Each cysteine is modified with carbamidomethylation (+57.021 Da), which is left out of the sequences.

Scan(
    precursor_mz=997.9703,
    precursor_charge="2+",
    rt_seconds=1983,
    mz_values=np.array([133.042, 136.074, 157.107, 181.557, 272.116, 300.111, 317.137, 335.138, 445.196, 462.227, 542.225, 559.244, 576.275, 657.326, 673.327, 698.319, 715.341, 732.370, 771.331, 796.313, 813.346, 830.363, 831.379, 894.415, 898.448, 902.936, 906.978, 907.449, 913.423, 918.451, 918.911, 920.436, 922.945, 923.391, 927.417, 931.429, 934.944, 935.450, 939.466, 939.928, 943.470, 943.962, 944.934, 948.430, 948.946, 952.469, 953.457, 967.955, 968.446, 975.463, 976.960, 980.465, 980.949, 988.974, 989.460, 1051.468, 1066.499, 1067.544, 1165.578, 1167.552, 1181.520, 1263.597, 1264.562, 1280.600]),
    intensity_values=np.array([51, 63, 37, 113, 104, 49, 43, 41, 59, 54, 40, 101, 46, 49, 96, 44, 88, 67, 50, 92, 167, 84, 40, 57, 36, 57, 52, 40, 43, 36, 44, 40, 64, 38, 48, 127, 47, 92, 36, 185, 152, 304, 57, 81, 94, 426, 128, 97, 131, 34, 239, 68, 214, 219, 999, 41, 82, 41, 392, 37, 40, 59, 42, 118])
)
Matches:
1. RCQNRDVRQYVQGCGV 0.90
Modified residues: only the fixed ones
Formula: C79H131N31O26S2
Precursor mass error: -3.1 ppm
Bond coverage: 7 of 15
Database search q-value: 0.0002
Protein: Lysozyme C (LYZ, P61626)
Observed mass: 1993.926 Da
Matched peaks: 335.138 = y3 | 1066.499 = y9 | 1165.578 = y10 | 1280.600 = y11 | 317.137 = b2 | 445.196 = b3 | 559.244 = b4 | 715.341 = b5 | 830.363 = b6 | 1263.597 = y11-17 | 831.379 = y14-17(2+) | 300.111 = b2-17 | 698.319 = b5-17 | 813.346 = b6-17 | 1067.544 = b8-18 | 988.974 = prec-18(2+) | 989.460 = prec-17(2+) | 133.042 = immonium C(cam) | 136.074 = immonium Y

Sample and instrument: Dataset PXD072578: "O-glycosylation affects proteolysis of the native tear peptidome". organism=Homo sapiens. Sample details: material: tear fluid; extract: endogenous peptides (10 kDa filtrate). There was no protease digestion in this experiment. Tandem mass spectra were obtained on Orbitrap Eclipse by means of HCD fragmentation.